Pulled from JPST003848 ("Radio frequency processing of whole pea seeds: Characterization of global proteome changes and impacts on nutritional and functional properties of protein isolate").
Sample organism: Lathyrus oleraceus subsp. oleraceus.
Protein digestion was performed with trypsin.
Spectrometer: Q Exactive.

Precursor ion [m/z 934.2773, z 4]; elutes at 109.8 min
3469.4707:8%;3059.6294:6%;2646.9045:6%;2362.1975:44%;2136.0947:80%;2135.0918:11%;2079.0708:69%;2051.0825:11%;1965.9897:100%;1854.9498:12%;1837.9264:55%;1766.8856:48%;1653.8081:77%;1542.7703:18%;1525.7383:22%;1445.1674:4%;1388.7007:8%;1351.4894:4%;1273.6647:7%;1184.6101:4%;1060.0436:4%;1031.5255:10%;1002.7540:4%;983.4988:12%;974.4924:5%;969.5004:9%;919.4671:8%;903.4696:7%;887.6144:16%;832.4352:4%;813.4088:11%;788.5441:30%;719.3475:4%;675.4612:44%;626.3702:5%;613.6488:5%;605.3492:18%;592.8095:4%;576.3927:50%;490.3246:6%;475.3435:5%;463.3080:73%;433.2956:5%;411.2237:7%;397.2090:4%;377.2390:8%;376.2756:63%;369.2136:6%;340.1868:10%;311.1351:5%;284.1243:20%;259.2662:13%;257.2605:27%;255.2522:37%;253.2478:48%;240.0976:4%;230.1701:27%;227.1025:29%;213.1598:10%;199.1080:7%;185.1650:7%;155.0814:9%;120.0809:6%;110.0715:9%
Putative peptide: [+229.1629]-FIDNTDPAGIDHQIAQLGPELASTLVIVISK[+229.1629]
How sure: 99%
Precursor error: +2.5 ppm | Backbone bonds with an ion: 19 of 30 | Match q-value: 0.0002 | From protein: Glucose-6-phosphate isomerase (KIW84_022096, A0A9D5BAR9) | Residues: 220-250 | Neutral mass: 3733.080 Da | Stretches of unproven order: N4-I10, P19-E20, L21-L25
Matched peaks: Imm-H at 110.0715, Imm-F at 120.0809, internal-GP at 155.0814, internal-LV-CO at 185.1650, internal-PE-CO at 199.1080, internal-LV at 213.1598, internal-PE at 227.1025, intact tag at 230.1701, internal-DPA at 284.1243, internal-PEL at 340.1868, y1 at 376.2756, b1 at 377.2390, internal-LGPE at 397.2090, internal-PELA at 411.2237, y2 at 463.3080, b2 at 490.3246, y3 at 576.3927, b3 at 605.3492, y4 at 675.4612, y5 at 788.5441, y6 at 887.6144, b15++ at 919.4671, b16-H2O++ at 974.4924, b16++ at 983.4988, b17-NH3++ at 1031.5255, b18-NH3++ at 1060.0436, b10 at 1273.6647, b11 at 1388.7007, b12 at 1525.7383, b13 at 1653.8081, b14 at 1766.8856, b15 at 1837.9264, b16 at 1965.9897, a17 at 2051.0825, b17 at 2079.0708, b18 at 2136.0947, b20 at 2362.1975, b27 at 3059.6294